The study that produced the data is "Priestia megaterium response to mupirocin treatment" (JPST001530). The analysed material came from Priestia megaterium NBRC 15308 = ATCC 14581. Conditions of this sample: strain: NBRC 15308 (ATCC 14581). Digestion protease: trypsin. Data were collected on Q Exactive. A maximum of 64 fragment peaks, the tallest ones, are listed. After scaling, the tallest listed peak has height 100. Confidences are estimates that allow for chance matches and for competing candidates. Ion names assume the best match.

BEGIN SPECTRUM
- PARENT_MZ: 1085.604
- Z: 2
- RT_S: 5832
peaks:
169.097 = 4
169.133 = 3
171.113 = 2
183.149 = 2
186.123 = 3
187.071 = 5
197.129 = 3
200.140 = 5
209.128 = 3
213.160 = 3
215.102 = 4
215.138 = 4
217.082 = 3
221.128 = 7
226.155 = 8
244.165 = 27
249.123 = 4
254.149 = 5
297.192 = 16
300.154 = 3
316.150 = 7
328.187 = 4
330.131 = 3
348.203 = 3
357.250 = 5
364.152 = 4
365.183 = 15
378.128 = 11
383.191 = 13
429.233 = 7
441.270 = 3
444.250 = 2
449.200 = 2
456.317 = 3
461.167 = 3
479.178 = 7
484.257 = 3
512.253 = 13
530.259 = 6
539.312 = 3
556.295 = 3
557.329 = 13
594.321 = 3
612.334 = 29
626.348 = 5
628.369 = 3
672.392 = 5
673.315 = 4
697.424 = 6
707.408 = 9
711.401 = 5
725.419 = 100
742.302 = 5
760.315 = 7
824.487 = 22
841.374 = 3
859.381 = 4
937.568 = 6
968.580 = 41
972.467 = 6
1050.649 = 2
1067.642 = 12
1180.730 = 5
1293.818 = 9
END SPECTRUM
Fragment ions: 968.580 (y9) | 612.334 (int. PAKSEV) | 244.165 (y2) | 297.192 (int. PAK) | 383.191 (b4-18) | 1067.642 (y10) | 378.128 (int. FDD) | 1293.818 (y12) | 226.155 (y2-18) | 429.233 (int. SEVL) | 316.150 (int. SEV) | 479.178 (int. TFDD) | 760.315 (b7-18) | 972.467 (b9-18) | 530.259 (b5-18) | 187.071 (b2) | 1180.730 (y11) | 672.392 (y6) | 357.250 (y3) | 328.187 (int. DVL) | 364.152 (int. TFD) | 859.381 (b8-18) | 456.317 (y4) | 300.154 (b3) | 441.270 (int. DVLL) | 330.131 (int. DDV)
Peptide call: EGLTFDDVLLVPAKSEVLPK
Match confidence: 99%
Intensity explained: 46%; Bonds covered: 10 of 19; Precursor neutral mass: 2169.193 Da